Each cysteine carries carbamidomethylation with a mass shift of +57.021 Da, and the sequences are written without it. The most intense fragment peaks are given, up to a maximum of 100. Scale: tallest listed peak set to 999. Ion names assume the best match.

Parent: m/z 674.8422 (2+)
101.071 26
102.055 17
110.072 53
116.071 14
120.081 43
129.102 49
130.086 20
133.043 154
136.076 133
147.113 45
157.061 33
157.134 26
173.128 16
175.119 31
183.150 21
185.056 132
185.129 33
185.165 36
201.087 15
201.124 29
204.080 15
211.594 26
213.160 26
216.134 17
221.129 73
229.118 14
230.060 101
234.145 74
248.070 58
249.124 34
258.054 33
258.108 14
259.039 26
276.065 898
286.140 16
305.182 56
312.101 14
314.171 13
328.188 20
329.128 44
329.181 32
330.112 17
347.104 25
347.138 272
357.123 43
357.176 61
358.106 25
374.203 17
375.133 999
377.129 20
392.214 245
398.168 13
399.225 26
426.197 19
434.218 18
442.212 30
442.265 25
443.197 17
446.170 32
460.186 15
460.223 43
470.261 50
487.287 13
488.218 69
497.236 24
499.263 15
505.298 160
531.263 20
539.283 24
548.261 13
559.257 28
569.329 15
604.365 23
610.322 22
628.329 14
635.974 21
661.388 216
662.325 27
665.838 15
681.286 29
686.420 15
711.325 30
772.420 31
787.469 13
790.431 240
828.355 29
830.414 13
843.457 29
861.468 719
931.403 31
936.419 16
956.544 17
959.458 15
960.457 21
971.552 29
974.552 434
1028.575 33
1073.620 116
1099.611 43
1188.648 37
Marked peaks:
- 147.11: y1 +K
- 234.15: y2 +S
- 305.18: y3 +A
- 392.21: y4 +S
- 505.30: y5 +I
- 604.37: y6 +V
- 661.39: y7 +G
- 790.43: y8 +E
- 861.47: y9 +A
- 974.55: y10 +I
- 1073.62: y11 +V
- 1188.65: y12 +D
- 276.07: b2 +CD
- 375.13: b3 +V
- 488.22: b4 +I
- 559.26: b5 +A
- 129.10: y1-H2O
- 130.09: y1-NH3
- 216.13: y2-H2O
- 374.20: y4-H2O
- 487.29: y5-H2O
- 772.42: y8-H2O
- 843.46: y9-H2O
- 956.54: y10-H2O
- 258.05: b2-H2O
- 357.12: b3-H2O
- 133.04: a1
- 248.07: a2
- 347.14: a3
- 460.22: a4
- 531.26: a5
- 665.84: precursor-H2O++
- 173.13: int(IS-CO)
- 185.17: int(VI-CO)
- 201.09: int(AE)
- 201.12: int(IS)
- 213.16: int(VI)
- 258.11: int(AEG)
- 286.14: int(EGV)
- 314.17: int(IAE)
- 328.19: int(DVI)
- 357.18: int(AEGV)
- 399.23: int(DVIA)
- 102.06: Imm-E
Interpretation: CDVIAEGVISASK (confidence 99%)
PTMs: only the fixed ones
Molecular formula: C56H97N15O21S
Calculated mass: 1347.6704 Da
Explained intensity: 76%
Protein: Succinate--CoA ligase [ADP-forming] subunit beta (sucC, Q0KE75)
Protein positions: 325-337
Precursor neutral mass: 1347.670 Da
Residues whose order the peaks leave open: none
Probably mixed in: LAGVDHM[Oxidation]HTGTAVGKLEGDPLTVQGYYNVCR, 5+, precursor 675.73. Ions: y1 175.12, b2 185.13, y3 434.22, y4 548.26, y5 711.33, y7 931.40

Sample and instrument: Sample organism: Cupriavidus necator H16. Recorded for this sample: strain: H16 (DSM 428); genome: GCA_000009285.2; material: whole cells; setting: chemostat steady state; medium: minimal medium, ammonium limitation (fructose carbon source); dilution rate: 0.25 per hour. The digesting enzyme was trypsin. The fragmentation method was HCD, and the measurements were made on Q Exactive HF.